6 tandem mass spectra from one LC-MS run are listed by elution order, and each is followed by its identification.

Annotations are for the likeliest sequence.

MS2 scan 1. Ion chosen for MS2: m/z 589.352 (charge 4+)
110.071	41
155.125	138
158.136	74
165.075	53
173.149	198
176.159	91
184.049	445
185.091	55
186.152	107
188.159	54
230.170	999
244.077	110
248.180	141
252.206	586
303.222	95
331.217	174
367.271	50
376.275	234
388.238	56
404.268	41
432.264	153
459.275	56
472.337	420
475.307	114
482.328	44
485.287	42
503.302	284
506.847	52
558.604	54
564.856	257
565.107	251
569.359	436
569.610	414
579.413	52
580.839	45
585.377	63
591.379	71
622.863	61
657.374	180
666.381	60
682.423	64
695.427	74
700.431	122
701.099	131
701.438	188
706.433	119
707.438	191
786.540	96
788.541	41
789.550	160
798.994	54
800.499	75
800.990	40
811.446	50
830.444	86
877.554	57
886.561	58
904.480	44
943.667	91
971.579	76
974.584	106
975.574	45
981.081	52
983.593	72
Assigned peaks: 376.275 y1 +K[TMT6plex], 367.271 y2^2+ +K[TMT6plex], 943.667 y4 +PL, 472.337 y4^2+, 331.217 b1 +[TMT6plex]-T, 432.264 b2 +T, 503.302 b3 +A, 830.444 b6 +PTE, 622.863 b8^2+ +GK[TMT6plex], 506.847 y5-H3PO4^2+, 877.554 y10-H3PO4^2+, 485.287 b3-H2O, 657.374 b9-H3PO4^2+, 303.222 a1, 404.268 a2, 475.307 a3, 564.856 precursor-H3PO4^4+, 230.170 intact tag, 565.107 precursor-H3PO4^4+ 13C
What it could be:
#1 [TMT6plex]-TTAPTEGK[TMT6plex]S[Phospho]PLK[TMT6plex]K[TMT6plex] [99%]
Taxon: Homo sapiens
Measured neutral mass: 2353.379 Da

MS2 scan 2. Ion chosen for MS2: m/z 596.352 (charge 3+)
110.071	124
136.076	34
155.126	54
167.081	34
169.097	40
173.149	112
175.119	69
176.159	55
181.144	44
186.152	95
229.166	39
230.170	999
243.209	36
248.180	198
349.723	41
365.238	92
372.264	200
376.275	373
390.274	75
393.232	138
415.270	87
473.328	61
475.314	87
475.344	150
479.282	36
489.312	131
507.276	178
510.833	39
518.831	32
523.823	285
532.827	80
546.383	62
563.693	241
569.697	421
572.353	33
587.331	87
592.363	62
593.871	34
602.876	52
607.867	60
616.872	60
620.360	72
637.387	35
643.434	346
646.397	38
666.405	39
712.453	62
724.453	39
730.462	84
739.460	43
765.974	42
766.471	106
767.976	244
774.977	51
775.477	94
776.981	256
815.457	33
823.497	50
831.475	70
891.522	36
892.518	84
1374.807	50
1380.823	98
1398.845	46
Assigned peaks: 376.275 y1 +K[TMT6plex], 475.344 y2 +V, 546.383 y3 +A, 643.434 y4 +P, 393.232 b1 +[TMT6plex]-Y, 507.276 b2 +N, 620.360 b3 +L, 489.312 b4^2+ +K[TMT6plex], 712.453 y5-H3PO4, 523.823 b5-H3PO4^2+, 572.353 b6-H3PO4^2+, 607.867 b7-H3PO4^2+, 365.238 a1, 479.282 a2, 592.363 a3, 563.693 precursor-H3PO4^3+, 136.076 imm Y, 230.170 intact tag
What it could be:
#1 [TMT6plex]-YNLK[TMT6plex]S[Phospho]PAVK[TMT6plex] [99%]
Taxon: Homo sapiens
Measured neutral mass: 1786.034 Da

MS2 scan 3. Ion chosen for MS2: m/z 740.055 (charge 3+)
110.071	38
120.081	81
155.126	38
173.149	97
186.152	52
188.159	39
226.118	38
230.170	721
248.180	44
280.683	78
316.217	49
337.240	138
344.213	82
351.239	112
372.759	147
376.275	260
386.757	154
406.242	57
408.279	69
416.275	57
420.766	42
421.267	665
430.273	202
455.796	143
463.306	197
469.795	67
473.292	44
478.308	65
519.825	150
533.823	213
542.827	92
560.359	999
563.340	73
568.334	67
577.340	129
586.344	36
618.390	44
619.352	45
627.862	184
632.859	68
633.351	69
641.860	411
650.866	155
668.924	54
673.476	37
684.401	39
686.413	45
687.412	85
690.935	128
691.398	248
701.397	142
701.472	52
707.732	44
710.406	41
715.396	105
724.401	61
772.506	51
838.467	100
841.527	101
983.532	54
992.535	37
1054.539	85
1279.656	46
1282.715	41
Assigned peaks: 376.275 y1 +K[TMT6plex], 463.306 y2 +S, 560.359 y3 +P, 280.683 y3^2+, 691.398 y4 +M, 838.467 y5 +F, 1054.539 y7 +SE, 1279.656 y9 +PQ, 344.213 b1 +[TMT6plex]-N, 701.472 b2 +K[TMT6plex], 351.239 b2^2+, 772.506 b3 +A, 386.757 b3^2+, 841.527 b4-H3PO4, 421.267 b4-H3PO4^2+, 469.795 b5-H3PO4^2+, 533.823 b6-H3PO4^2+, 577.340 b7-H3PO4^2+, 1282.715 b8-H3PO4, 641.860 b8-H3PO4^2+, 715.396 b9-H3PO4^2+, 316.217 a1, 673.476 a2, 226.118 int(PQ), 120.081 imm F, 230.170 intact tag
What it could be:
#1 [TMT6plex]-NK[TMT6plex]AS[Phospho]PQSEFMPSK[TMT6plex] [99%]
Taxon: Homo sapiens
Measured neutral mass: 2217.143 Da

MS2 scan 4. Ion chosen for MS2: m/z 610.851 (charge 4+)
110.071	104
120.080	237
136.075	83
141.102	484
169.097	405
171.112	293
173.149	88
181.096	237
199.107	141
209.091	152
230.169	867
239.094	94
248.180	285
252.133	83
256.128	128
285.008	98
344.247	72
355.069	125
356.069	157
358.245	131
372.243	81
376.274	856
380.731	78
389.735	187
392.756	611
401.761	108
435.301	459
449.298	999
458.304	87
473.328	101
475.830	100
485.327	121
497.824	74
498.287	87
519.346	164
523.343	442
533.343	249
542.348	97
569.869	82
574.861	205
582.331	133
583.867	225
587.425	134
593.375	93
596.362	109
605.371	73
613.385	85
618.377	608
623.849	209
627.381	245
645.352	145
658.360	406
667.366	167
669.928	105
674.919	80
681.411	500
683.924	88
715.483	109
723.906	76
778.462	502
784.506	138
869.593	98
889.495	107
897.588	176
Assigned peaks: 376.274 y1 +K[TMT6plex], 523.343 y2 +F, 681.411 y4 +AS, 778.462 y5 +P, 389.735 y5^2+, 587.425 b1 +[TMT6plex]-K[TMT6plex], 715.483 b2 +Q, 358.245 b2^2+, 498.287 b4^2+ +S[Phospho]L, 582.331 b6^2+ +PA, 380.731 y5-H2O^2+, 784.506 b3-H3PO4, 392.756 b3-H3PO4^2+, 897.588 b4-H3PO4, 449.298 b4-H3PO4^2+, 497.824 b5-H3PO4^2+, 533.343 b6-H3PO4^2+, 583.867 b7-H3PO4^2+, 623.849 b7-H2O^2+, 627.381 b8-H3PO4^2+, 667.366 b8-H2O^2+, 683.924 b9-H3PO4^2+, 723.906 b9-H2O^2+, 141.102 int(PA-CO), 169.097 int(PA), 171.112 int(PT-CO), 181.096 int(PT-H2O), 199.107 int(PT), 256.128 int(PAS), 120.080 imm F, 230.169 intact tag
What it could be:
#1 [TMT6plex]-K[TMT6plex]QS[Phospho]LPATSIPTPASFK[TMT6plex] [99%]
Taxon: Homo sapiens
Measured neutral mass: 2439.375 Da

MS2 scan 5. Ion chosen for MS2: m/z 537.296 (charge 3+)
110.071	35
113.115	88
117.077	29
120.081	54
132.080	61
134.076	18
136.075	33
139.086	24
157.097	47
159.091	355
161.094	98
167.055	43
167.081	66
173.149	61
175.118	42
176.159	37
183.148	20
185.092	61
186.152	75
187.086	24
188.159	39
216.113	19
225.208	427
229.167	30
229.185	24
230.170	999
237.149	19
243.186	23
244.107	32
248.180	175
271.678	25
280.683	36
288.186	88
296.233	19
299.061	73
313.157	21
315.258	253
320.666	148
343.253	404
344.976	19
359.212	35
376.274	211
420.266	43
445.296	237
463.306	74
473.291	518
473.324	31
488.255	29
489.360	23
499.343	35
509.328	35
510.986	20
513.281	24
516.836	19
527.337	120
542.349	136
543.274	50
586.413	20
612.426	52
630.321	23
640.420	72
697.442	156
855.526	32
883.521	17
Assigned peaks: 376.274 y1 +K[TMT6plex], 543.274 y2 +S[Phospho], 320.666 y3^2+ +P, 343.253 b1 +[TMT6plex]-I, 527.337 b3 +PS, 640.420 b4 +L, 697.442 b5 +G, 883.521 b6 +W, 445.296 y2-H3PO4, 542.349 y3-H3PO4, 271.678 y3-H3PO4^2+, 509.328 b3-H2O, 315.258 a1, 499.343 a3, 612.426 a4, 855.526 a6, 159.091 imm W, 230.170 intact tag
What it could be:
#1 [TMT6plex]-IPSLGWSPS[Phospho]K[TMT6plex] [85%]
#2 [TMT6plex]-IPSLGWS[Phospho]PSK[TMT6plex] [10%]
The site of the modification is ambiguous.
Taxon: Homo sapiens
Measured neutral mass: 1608.866 Da

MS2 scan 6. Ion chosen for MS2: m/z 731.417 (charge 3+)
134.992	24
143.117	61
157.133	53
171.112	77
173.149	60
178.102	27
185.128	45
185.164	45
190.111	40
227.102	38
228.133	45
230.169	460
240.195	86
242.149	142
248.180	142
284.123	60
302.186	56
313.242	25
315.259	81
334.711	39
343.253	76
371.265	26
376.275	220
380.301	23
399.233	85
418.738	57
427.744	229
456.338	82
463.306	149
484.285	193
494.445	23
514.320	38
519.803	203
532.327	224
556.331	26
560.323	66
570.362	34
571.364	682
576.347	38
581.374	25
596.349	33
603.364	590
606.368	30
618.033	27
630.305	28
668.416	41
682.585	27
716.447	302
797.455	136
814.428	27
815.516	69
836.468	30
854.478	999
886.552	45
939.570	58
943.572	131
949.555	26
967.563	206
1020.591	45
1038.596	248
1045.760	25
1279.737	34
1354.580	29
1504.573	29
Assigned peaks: 376.275 y1 +K[TMT6plex], 463.306 y2 +S, 630.305 y3 +S[Phospho], 814.428 y5 +IA, 343.253 b1 +[TMT6plex]-I, 456.338 b2 +L, 571.364 b3 +D, 668.416 b4 +P, 797.455 b5 +E, 854.478 b6 +G, 967.563 b7 +L, 1038.596 b8 +A, 1279.737 b11 +LGA, 532.327 y3-H3PO4, 603.364 y4-H3PO4, 302.186 y4-H3PO4^2+, 716.447 y5-H3PO4, 815.516 y6-H3PO4, 886.552 y7-H3PO4, 943.572 y8-H3PO4, 836.468 b6-H2O, 949.555 b7-H2O, 1020.591 b8-H2O, 315.259 a1, 939.570 a7, 143.117 int(GL-CO), 157.133 int(LA-CO), 171.112 int(GL), 185.128 int(LA), 227.102 int(PE), 228.133 int(GAV), 242.149 int(GLA), 284.123 int(PEG), 230.169 intact tag
What it could be:
#1 [TMT6plex]-ILDPEGLALGAVIAS[Phospho]SK[TMT6plex] [98%]
Taxon: Homo sapiens
Measured neutral mass: 2191.229 Da

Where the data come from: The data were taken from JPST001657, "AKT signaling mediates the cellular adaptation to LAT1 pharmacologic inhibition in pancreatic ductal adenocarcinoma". Sample from Homo sapiens. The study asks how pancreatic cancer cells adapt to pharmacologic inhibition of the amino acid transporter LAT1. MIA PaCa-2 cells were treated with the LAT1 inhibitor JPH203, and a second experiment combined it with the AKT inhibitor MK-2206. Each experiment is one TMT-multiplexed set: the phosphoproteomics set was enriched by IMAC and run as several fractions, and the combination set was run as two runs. The sample was digested using trypsin. Measured on Q Exactive.